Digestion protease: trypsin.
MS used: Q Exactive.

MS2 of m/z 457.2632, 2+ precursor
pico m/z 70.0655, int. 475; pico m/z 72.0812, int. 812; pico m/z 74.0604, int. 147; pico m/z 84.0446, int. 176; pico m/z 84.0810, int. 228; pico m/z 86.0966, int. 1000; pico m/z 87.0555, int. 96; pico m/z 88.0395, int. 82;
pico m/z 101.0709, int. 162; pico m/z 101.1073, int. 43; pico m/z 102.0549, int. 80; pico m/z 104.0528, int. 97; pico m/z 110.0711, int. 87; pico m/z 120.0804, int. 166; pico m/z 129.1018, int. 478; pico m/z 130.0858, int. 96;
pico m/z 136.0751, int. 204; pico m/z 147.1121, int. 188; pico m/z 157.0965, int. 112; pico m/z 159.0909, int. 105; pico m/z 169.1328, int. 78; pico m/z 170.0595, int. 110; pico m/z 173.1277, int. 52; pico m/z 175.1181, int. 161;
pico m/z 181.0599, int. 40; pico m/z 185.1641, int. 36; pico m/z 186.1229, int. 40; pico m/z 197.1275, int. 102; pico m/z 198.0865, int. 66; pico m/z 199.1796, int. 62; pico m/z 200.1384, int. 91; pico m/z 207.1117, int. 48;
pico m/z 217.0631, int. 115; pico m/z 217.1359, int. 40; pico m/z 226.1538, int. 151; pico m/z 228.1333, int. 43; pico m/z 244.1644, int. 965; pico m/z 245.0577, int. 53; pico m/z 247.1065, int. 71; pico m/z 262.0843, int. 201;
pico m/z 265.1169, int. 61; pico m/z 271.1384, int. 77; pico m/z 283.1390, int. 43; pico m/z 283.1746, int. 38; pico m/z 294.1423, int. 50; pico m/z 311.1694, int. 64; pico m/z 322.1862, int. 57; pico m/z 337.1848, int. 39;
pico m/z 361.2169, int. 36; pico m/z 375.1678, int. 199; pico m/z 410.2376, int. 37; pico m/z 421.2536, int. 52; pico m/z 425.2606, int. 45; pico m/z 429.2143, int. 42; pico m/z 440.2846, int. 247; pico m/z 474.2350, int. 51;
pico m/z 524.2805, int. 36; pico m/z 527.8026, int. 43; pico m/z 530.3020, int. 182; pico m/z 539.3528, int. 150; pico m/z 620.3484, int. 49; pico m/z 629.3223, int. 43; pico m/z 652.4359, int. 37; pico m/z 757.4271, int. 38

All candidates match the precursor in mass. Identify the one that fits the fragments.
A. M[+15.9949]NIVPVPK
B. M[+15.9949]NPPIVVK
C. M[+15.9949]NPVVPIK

Option A, M[+15.9949]NIVPVPK. Matched ions (b and y): 8 for A, 3 for B and 3 for C.

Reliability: almost certain, 99%
Fragment annotation: 86.0966: imm(L/I), 244.1644: y2, 72.0812: imm(V), 129.1018: y1-H2O, 70.0655: imm(P), 440.2846: y4, 84.0810: imm(K-NH3), 262.0843: b2, 375.1678: b3, 147.1121: y1, 226.1538: y2-H2O, 539.3528: y5, 197.1275: internal-VP, 104.0528: imm(M), 130.0858: y1-NH3, 87.0555: imm(N), 200.1384: internal-NI-CO, 169.1328: internal-VP-CO, 198.0865: b2-CH4SO, 311.1694: b3-CH4SO, 245.0577: b2-NH3, 474.2350: b4, 425.2606: precursor-CH4SO^2+, 101.1073: imm(K), 228.1333: internal-NI, 652.4359: y6, 410.2376: b4-CH4SO